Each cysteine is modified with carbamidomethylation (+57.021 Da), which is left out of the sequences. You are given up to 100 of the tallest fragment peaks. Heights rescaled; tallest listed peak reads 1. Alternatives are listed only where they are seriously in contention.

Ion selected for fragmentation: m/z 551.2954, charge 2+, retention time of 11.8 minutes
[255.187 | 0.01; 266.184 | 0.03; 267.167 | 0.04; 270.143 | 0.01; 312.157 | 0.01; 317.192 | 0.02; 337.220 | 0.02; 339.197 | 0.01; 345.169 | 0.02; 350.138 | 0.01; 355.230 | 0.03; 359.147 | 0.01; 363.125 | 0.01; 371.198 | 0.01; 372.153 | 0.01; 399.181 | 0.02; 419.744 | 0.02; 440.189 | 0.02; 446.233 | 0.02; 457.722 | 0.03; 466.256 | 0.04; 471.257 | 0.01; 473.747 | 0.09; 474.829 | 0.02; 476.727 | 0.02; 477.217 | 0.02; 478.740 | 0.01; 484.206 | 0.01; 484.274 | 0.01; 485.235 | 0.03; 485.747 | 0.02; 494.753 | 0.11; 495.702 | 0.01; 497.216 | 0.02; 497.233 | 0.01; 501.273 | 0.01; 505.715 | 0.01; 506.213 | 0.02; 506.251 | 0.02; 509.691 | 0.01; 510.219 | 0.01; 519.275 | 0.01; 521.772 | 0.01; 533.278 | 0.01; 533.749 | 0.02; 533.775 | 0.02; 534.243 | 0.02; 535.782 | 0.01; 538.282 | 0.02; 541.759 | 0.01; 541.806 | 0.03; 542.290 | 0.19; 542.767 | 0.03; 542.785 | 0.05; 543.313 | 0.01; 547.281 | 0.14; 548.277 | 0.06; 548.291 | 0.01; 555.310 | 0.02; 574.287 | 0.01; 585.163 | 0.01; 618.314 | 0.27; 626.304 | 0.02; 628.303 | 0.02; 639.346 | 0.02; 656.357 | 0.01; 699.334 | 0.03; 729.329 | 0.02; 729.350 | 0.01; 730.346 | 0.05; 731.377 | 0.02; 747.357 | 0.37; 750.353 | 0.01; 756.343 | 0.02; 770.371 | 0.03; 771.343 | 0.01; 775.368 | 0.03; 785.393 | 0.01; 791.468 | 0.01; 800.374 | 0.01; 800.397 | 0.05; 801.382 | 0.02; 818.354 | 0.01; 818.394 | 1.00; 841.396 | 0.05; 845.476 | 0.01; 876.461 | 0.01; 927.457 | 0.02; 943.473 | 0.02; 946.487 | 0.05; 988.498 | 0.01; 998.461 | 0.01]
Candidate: [Acetyl]-LKAEATEAAR (confidence 80%); other (confidence 20%)
Neutral mass: 1100.576 Da
Fragment annotation: 266.184 is b2-H2O+ | 267.167 is b2-NH3+ | 317.192 is y3+ | 337.220 is b3-H2O+ | 355.230 is b3+ | 446.233 is y4+ | 466.256 is b4-H2O+ | 473.747 is y9++ | 484.274 is b4+ | 538.282 is b5-NH3+ | 542.290 is precursor-H2O++ | 542.785 is precursor-NH3++ | 547.281 is y5+ | 555.310 is b5+ | 618.314 is y6+ | 656.357 is b6+ | 729.350 is y7-H2O+ | 747.357 is y7+ | 785.393 is b7+ | 800.374 is y8-H2O+ | 818.394 is y8+ | 927.457 is b9+ | 946.487 is y9+

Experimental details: Sample organism: Homo sapiens. Sample conditions: strain: HIEC-6; treatment: anti-Golm1 (GP73) antibody pull-down; extract: immunoprecipitation. The proteins underwent trypsin digestion. MS instrument: Bruker Daltonics timsTOF series.